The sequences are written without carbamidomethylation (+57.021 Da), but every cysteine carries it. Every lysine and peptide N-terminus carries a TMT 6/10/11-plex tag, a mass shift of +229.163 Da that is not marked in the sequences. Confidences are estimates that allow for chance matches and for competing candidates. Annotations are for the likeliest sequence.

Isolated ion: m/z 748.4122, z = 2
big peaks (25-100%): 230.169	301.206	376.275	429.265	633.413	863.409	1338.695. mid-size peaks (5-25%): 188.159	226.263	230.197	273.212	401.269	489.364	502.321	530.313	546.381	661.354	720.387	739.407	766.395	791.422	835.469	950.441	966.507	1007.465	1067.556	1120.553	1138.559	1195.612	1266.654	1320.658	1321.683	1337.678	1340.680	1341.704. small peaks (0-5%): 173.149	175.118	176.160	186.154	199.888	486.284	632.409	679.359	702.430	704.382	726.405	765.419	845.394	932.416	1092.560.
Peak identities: y1 +K 376.275 | y2 +I 489.364 | y3 +G 546.381 | y4 +S 633.413 | y6 +SN[Deamidated] 835.469 | y7 +M 966.507 | y8 +T 1067.556 | y9 +Q 1195.612 | b1 +A 301.206 | b2 +Q 429.265 | b3 +T 530.313 | b4 +M 661.354 | b6 +SN[Deamidated] 863.409 | b7 +S 950.441 | b8 +G 1007.465 | b9 +I 1120.553 | b6-H2O 845.394 | a1 273.212 | a2 401.269 | a3 502.321 | a9 1092.560 | prec-H2O^2 739.407 | whole tag 230.169
Best candidate: AQTMSN[Deamidated]SGIK (prob. 99%)
Mods: deamidation on N6 | Matched intensity: 72% | Bond coverage: 8 of 9 | Order not fixed by the main ion series: S5-N6

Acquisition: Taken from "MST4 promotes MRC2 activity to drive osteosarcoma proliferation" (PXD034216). Source organism: Homo sapiens. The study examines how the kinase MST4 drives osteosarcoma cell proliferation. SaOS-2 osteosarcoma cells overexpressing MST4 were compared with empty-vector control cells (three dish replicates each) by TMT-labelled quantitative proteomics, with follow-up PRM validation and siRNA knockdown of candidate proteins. Conditions of this sample: strain: SaOS-2; material: osteosarcoma cells; tmt mix: MST4 overexpression and empty vector control, three replicates each. Proteins were cut into peptides with trypsin. How were the spectra acquired? On Orbitrap Fusion, using HCD.